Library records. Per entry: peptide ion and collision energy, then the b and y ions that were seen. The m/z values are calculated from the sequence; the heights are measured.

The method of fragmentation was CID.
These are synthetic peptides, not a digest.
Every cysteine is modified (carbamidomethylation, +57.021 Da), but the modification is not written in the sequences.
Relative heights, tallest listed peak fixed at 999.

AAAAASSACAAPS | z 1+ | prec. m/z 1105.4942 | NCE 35
530.257:20 (b7), 601.294:40 (b8), 761.325:80 (b9),
821.346:10 (y9), 832.362:230 (b10), 903.399:999 (b11),
963.420:10 (y11), 1000.452:50 (b12)

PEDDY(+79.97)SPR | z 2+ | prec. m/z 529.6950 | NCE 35
175.119:20 (y1), 227.103:240 (b2), 272.172:70 (y2),
342.130:150 (b3), 359.204:130 (y3), 416.647:10 (y6 2+),
457.157:500 (b4), 481.169:100 (y7 2+), 602.233:639 (y4),
700.186:40 (b5), 717.260:220 (y5), 787.218:30 (b6),
832.287:999 (y6), 884.271:10 (b7), 961.330:130 (y7)

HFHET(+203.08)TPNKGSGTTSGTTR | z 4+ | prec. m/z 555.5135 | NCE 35
175.119:50 (y1), 189.111:30 (y3 2+), 217.622:20 (y4 2+),
261.138:200 (y5 2+), 276.167:160 (y2), 285.135:609 (b2),
285.793:130 (b5 3+), 311.661:240 (y6 2+), 362.185:30 (y7 2+),
377.214:340 (y3), 422.194:220 (b3), 428.185:60 (b5 2+),
434.236:899 (y4), 451.546:30 (b10 3+), 455.564:50 (y14 3+),
462.723:90 (y10 2+), 478.709:120 (b6 2+), 480.557:30 (b11 3+),
499.564:160 (b12 3+), 521.268:999 (y5), 526.770:80 (y11 2+),
527.235:200 (b7 2+), 533.246:170 (b13 3+), 566.929:100 (b14 3+),
583.792:180 (y12 2+), 595.939:150 (b15 3+), 599.954:60 (y16 3+),
614.947:70 (b16 3+), 622.315:290 (y6), 632.318:959 (y13 2+),
645.640:80 (y17 3+), 648.304:40 (b9 2+), 648.629:60 (b17 3+),
676.815:10 (b10 2+), 682.842:360 (y14 2+), 694.663:160 (y18 3+),
720.331:30 (b11 2+), 723.363:679 (y7), 748.842:779 (b12 2+),
780.385:100 (y8), 799.366:240 (b13 2+), 834.905:20 (y15 2+),
849.890:260 (b14 2+), 867.417:549 (y9), 921.916:30 (b16 2+),
924.438:220 (y10), 956.411:10 (b6), 1052.533:10 (y11)

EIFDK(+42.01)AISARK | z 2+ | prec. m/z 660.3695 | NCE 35
243.134:60 (b2), 303.214:80 (y2), 374.251:110 (y3),
408.259:320 (y7 2+), 461.283:779 (y4), 465.772:140 (y8 2+),
505.229:110 (b4), 539.306:999 (y9 2+), 574.367:410 (y5),
587.317:20 (b10 2+), 595.848:170 (y10 2+), 645.404:490 (y6),
675.335:50 (b5), 746.372:170 (b6), 815.510:619 (y7),
859.456:130 (b7), 930.537:290 (y8), 946.488:20 (b8),
1017.525:10 (b9), 1077.605:300 (y9), 1173.626:150 (b10),
1190.689:20 (y10)

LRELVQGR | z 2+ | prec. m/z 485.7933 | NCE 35
175.119:585 (y1), 230.137:24 (y4 2+), 232.140:146 (y2),
256.663:24 (b4 2+), 270.192:268 (b2), 286.679:49 (y5 2+),
360.199:268 (y3), 370.227:49 (b6 2+), 398.737:97 (b7 2+),
399.235:268 (b3), 429.251:195 (y7 2+), 459.267:487 (y4),
512.319:171 (b4), 572.352:560 (y5), 611.388:536 (b5),
701.394:999 (y6), 739.446:390 (b6), 796.468:439 (b7)

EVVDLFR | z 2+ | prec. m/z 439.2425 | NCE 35
175.119:260 (y1), 229.118:70 (b2), 322.187:999 (y2),
325.187:739 (y5 2+), 328.187:30 (b3), 435.271:70 (y3),
550.298:789 (y4), 649.367:290 (y5), 748.435:20 (y6)

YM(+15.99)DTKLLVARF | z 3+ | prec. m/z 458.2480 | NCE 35
166.086:140 (y1), 197.116:10 (y3 2+), 246.650:90 (y4 2+),
303.192:60 (y5 2+), 311.106:120 (b2), 322.187:30 (y2),
328.141:30 (b5 2+), 359.734:60 (y6 2+), 384.683:140 (b6 2+),
393.224:460 (y3), 423.782:60 (y7 2+), 426.133:310 (b3),
441.225:400 (b7 2+), 474.305:430 (y8 2+), 490.760:80 (b8 2+),
492.293:929 (y4), 526.278:20 (b9 2+), 527.181:80 (b4),
531.819:589 (y9 2+), 604.329:150 (b10 2+), 605.377:999 (y5),
655.276:130 (b5), 718.461:120 (y6), 768.360:140 (b6),
881.444:50 (b7)